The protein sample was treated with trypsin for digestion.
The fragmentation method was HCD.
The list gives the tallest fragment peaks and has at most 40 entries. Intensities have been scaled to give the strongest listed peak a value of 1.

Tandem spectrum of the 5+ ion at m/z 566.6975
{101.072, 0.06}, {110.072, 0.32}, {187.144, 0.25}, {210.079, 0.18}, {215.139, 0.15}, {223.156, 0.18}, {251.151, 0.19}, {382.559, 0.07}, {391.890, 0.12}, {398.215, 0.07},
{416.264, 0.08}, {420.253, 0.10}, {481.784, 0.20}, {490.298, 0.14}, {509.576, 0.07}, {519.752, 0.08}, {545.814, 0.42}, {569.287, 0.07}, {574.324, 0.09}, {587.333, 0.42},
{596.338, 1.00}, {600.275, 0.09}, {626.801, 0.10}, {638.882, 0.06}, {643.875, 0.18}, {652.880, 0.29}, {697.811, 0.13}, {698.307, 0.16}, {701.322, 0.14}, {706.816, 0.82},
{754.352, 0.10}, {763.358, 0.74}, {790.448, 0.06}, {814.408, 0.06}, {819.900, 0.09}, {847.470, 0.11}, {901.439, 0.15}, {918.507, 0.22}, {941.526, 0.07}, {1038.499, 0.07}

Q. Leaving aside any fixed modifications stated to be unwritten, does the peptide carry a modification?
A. Yes. What should be reported: carbamidomethylation on C13.

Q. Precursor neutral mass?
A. Multiplying (m/z − 1.00728) by 5 gives a neutral mass of 2828.451 Da.

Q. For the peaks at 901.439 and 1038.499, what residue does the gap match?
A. The gap comes to 137.060. The residue that fits is histidine (H), residue mass 137.059.

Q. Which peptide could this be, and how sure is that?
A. {"HILLRPTMQTLIC[Carbamidomethyl]DVHSITSDNHK": "firm, 99%"}

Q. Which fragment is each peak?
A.
- 596.338: b10++
- 706.816: y12++
- 763.358: y13++
- 587.333: b10-H2O++
- 545.814: b9++
- 110.072: imm(H)
- 652.880: b11++
- 187.144: int TL-CO
- 481.784: b8++
- 251.151: b2
- 223.156: a2
- 643.875: b11-H2O++
- 698.307: y12-NH3++
- 215.139: int TL
- 901.439: y8
- 701.322: y6
- 697.811: y12-H2O++
- 626.801: y11++
- 754.352: y13-H2O++
- 600.275: y5
- 819.900: y14++
- 416.264: b7++
- 519.752: y9++
- 569.287: y10++
- 398.215: y3
- 1038.499: y9
- 814.408: y7
- 101.072: imm(Q)

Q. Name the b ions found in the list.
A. b2, b7, b8, b9, b10 and b11.

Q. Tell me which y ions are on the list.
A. y3, y5, y6, y7, y8, y9, y10, y11, y12, y13 and y14.

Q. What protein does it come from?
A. Transcription factor SPT20 homolog (SUPT20H, Q8NEM7), residues 163 to 186.

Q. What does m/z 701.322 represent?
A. At m/z 701.322 the ion is y6, which denotes the last 6 residues (TSDNHK), charge 1+.